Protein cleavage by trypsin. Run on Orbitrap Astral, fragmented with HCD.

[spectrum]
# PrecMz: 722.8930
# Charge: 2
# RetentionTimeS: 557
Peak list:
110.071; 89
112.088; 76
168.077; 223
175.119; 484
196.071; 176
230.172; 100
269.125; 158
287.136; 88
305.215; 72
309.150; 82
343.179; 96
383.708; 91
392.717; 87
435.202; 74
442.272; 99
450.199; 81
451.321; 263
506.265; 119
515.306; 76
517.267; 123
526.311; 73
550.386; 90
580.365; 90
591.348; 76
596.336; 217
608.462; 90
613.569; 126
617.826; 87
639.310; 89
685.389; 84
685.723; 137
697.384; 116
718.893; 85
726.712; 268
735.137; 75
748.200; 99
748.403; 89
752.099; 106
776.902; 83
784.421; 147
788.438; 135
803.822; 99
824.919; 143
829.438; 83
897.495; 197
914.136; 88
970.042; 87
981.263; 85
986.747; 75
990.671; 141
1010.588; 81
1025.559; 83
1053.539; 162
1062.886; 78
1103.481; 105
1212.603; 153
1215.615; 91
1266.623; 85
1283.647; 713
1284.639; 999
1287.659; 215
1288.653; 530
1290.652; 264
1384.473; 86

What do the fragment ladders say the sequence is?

The precursor's neutral mass is 1443.771 Da, given m/z 722.8930 and charge 2+.

The y-ion series, read from the C-terminus, with a start of 19.018 (water plus a proton):
y1 175.119: +156.101 = R
y3 435.202: +260.083 = tentatively E + M, order unknown
y ion 748.403: +313.201 = a stretch of undetermined residues
y ion 1053.539: +305.136 = a stretch of undetermined residues
Mass difference, last y ion to MH+: 391.24 = S with the terminal +304.21

The b series is read from the N-terminus and starts from a proton (1.007):
b ion 596.336: +595.329 = tentatively Q + Y, after taking off the terminal +304.21, order unknown
b ion 697.384: +101.048 = T
b ion 784.421: +87.037 = S
b ion 897.495: +113.074 = L/I
b ion 1010.588: +113.093 = L/I
From the last b ion to the whole peptide (MH+, less water): 416.18 = a stretch of undetermined residues

From b 596.336, y 1053.539 and the neutral mass: 204.09 = tentatively F + G, order unknown

Putting the steps together: (+304.21)-S(204.09 Da)TSLL(260.083 Da)R. This is not a full sequence. L stands for leucine or isoleucine, which have the same mass.

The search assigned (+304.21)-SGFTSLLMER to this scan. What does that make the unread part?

GF weighs 204.090, for the gap of 204.09.
ME weighs 260.083, for the gap of 260.083.
The whole peptide comes to 1443.772 Da, against 1443.771 measured.

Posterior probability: 0.99
Peaks accounted for: {"y1": 175.119, "y3": 435.202, "y6": 748.403, "y9": 1053.539, "b3": 596.336, "b4": 697.384, "b5": 784.421, "b6": 897.495, "b7": 1010.588, "y2-NH3": 287.136, "imm R-NH3": 112.088, "cleaved tag": 305.215}